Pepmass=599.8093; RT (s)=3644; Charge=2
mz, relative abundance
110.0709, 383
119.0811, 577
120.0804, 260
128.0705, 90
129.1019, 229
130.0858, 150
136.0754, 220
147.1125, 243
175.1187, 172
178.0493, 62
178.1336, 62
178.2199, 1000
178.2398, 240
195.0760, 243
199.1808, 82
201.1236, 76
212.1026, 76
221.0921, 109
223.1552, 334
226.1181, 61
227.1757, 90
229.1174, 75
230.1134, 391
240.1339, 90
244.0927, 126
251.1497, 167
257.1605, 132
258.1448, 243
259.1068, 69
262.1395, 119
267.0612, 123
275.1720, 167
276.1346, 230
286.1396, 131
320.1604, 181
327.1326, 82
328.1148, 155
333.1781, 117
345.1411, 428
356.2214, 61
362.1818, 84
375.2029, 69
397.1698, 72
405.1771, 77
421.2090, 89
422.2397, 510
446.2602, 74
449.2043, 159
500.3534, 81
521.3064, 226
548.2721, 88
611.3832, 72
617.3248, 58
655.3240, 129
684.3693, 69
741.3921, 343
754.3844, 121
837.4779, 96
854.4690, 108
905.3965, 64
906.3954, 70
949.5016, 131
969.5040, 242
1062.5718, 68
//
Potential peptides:
1) TQDIGYVFQK, probability 0.99
Calculated monoisotopic mass: 1197.6030 Da | Precursor mass error: +0.9 ppm | Organism: Arabidopsis thaliana | Observed mass: 1197.604 Da
Peak labels:
* 120.0804 = immonium F
* 129.1019 = y1-H2O
* 130.0858 = y1-NH3
* 136.0754 = immonium Y
* 147.1125 = y1
* 212.1026 = b2-H2O
* 230.1134 = b2
* 257.1605 = y2-H2O
* 258.1448 = y2-NH3
* 275.1720 = y2
* 286.1396 = int. DIG
* 320.1604 = int. GYV
* 327.1326 = b3-H2O
* 328.1148 = b3-NH3
* 345.1411 = b3
* 375.2029 = int. VFQ
* 422.2397 = y3
* 449.2043 = int. DIGY
* 521.3064 = y4
* 684.3693 = y5
* 741.3921 = y6
* 854.4690 = y7
* 969.5040 = y8
Likely interfering peptide: HIEFQVLADK, 2+, precursor 600.32. Ions: b2 251.1497, y2 262.1395, y3 333.1781, y4 446.2602, b5 655.3240, b6 754.3844, y8 949.5016

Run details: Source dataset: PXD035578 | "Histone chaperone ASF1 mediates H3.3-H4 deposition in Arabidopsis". The sample originates from Arabidopsis thaliana. The study asks whether the Arabidopsis histone chaperone ASF1 works with the HIRA (H3.3) or CAF-1 (H3.1) deposition pathway. Immunoprecipitation-mass spectrometry of tagged ASF1A and ASF1B from inflorescences identified interacting proteins, alongside genetic, chromatin and transcriptomic analyses of asf1 mutants. Digest: trypsin. MS2 fragmentation method: HCD.